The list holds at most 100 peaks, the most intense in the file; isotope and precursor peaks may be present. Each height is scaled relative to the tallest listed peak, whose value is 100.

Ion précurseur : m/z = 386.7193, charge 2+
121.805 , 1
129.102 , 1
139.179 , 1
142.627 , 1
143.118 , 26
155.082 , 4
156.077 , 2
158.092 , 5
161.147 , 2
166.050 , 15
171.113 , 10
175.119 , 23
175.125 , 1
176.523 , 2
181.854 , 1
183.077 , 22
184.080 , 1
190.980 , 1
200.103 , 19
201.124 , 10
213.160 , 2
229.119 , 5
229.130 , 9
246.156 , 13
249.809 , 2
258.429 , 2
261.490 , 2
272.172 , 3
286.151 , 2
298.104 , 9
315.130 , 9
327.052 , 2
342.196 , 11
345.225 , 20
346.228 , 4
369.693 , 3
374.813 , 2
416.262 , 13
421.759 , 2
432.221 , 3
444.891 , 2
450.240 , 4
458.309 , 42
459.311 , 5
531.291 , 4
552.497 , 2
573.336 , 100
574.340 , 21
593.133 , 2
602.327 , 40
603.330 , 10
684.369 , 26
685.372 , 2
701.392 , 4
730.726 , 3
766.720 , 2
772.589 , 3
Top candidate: AQDLVAR (prob. 99%)
Matched intensity: 74% | Source protein: Thiol:disulfide interchange protein DsbA (THSYN_07720, A0A2K8U5J2) | Protein positions: 160-166 | Taxon: Candidatus Thiodictyon | Residues whose order the peaks leave open: none
Fragment matches: 573.336 is y5; 458.309 is y4; 143.118 is internal VA-CO; 684.369 is y6-NH3; 175.119 is y1; 183.077 is b2-NH3; 574.340 is y5 13C; 345.225 is y3; 200.103 is b2; 246.156 is y2; 342.196 is y6-H2O++; 171.113 is internal VA; 201.124 is internal DL-CO; 315.130 is b3; 298.104 is b3-NH3; 229.130 is y2-NH3; 229.119 is internal DL; 158.092 is y1-NH3; 459.311 is y4 13C; 346.228 is y3 13C; 701.392 is y6; 685.372 is y6-NH3 13C; 213.160 is internal LV; 184.080 is b2-NH3 13C

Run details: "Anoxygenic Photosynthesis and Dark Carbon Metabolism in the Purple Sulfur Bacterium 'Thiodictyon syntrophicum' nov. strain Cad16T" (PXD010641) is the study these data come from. Biological source: Candidatus Thiodictyon syntrophicum str. Cad16. Sample details: strain: Cad16T; genome: GCA_002813775.1; material: cells from in situ dialysis bag culture; medium: autotrophic Pfennig's medium II; setting: Lake Cadagno chemocline, in situ. Enzymatic digestion was performed using trypsin. Spectra were recorded on Q Exactive using HCD fragmentation.